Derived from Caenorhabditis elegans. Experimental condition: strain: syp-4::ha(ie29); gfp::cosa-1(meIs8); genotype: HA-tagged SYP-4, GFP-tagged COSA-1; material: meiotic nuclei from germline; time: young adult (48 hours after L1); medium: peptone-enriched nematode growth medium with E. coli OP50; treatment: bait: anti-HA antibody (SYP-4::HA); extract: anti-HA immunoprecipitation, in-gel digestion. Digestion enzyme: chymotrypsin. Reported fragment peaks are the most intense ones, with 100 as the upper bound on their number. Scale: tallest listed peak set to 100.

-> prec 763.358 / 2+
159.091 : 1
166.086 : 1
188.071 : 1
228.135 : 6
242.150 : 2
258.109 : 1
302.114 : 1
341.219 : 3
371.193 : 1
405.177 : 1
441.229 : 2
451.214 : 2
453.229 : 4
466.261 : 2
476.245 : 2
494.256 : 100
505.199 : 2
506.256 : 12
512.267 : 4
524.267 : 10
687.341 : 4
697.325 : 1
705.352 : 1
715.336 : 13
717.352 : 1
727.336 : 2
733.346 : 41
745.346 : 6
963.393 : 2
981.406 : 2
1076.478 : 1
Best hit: FLHHDEDSIINW 0.60
Neutral mass: 1524.701 Da
Fragment annotation:
963.393: b8-H2O
981.406: b8
1076.478: b9-H2O
159.091: Imm-W
302.114: y2-NH3